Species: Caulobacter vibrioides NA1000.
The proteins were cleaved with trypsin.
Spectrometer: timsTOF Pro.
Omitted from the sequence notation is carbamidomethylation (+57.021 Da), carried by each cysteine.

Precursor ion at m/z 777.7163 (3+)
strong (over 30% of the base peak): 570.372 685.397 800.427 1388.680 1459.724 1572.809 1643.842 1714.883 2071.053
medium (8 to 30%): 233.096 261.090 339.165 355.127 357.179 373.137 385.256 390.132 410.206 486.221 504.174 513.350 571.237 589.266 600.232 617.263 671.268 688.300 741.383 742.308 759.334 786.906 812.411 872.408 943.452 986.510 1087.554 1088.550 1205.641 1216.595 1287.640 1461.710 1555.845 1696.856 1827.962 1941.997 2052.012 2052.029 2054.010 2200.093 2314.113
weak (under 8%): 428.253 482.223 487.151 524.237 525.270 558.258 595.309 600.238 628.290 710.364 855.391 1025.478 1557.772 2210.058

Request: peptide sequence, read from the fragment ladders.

The precursor, m/z 777.7163 with charge state 3+, has neutral mass 2330.127 Da.

y fragments, read from the C-terminus, starting with one water and one proton (19.018):
y ion 385.256: +366.238 = an unread stretch
y ion 513.350: +128.094 = K
y ion 570.372: +57.022 = G
y ion 685.397: +115.025 = possibly D
y ion 800.427: +115.030 = D
y ion 986.510: +186.083 = W
y ion 1087.554: +101.044 = T
y ion 1216.595: +129.041 = E
y ion 1287.640: +71.045 = A
y ion 1388.680: +101.040 = T
y ion 1459.724: +71.044 = A
y ion 1572.809: +113.085 = L/I
y ion 1643.842: +71.033 = A
y ion 1714.883: +71.041 = A
y ion 1827.962: +113.079 = L/I
y ion 1941.997: +114.035 = N
y ion 2071.053: +129.056 = E
y ion 2200.093: +129.040 = E
How far from the last y ion to MH+? 131.04 = M

b series, read from the N-terminus, starting from a proton (1.007):
b2 261.090: +260.083 = possibly E + M (order not shown)
b3 390.132: +129.042 = E
b4 504.174: +114.042 = N
b5 617.263: +113.089 = L/I
b6 688.300: +71.037 = A
b7 759.334: +71.034 = A
b8 872.408: +113.074 = L/I
b9 943.452: +71.044 = A

So far the sequence reads MEENLAALATAETWD(115.025 Da)GK(366.238 Da), with masses in place of the unread parts. Leu and Ile weigh the same, so both are written L.

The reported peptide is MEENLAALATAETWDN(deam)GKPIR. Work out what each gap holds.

115.025 = N(deam) (calculated 115.027)
366.238 = PIR (calculated 366.238)
Calculated mass 2330.121 Da; observed 2330.127 Da.

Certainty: very strong
Ions assigned: 1714.883 [y16+]; 570.372 [y5+]; 2071.053 [y19+]; 1643.842 [y15+]; 685.397 [y6+]; 1459.724 [y13+]; 1572.809 [y14+]; 1388.680 [y12+]; 800.427 [y7+]; 986.510 [y8+]; 385.256 [y3+]; 589.266 [a5+]; 1941.997 [y18+]; 617.263 [b5+]; 390.132 [b3+]; 504.174 [b4+]; 1827.962 [y17+]; 2200.093 [y20+]; 1216.595 [y10+]; 786.906 [y14++]; 1287.640 [y11+]; 357.179 [internal-ENL]; 373.137 [internal-EEN]; 339.165 [internal-ENL-H2O]; 261.090 [b2+]; 486.221 [internal-EENL]; 1087.554 [y9+]; 600.232 [b5-NH3+]; 355.127 [internal-EEN-H2O]; 671.268 [b6-NH3+]; 2054.010 [y19-NH3+]; 759.334 [b7+]; 688.300 [b6+]; 742.308 [b7-NH3+]; 513.350 [y4+]; 872.408 [b8+]; 233.096 [a2+]; 1696.856 [y16-H2O+]; 943.452 [b9+]; 855.391 [b8-NH3+]; 487.151 [b4-NH3+]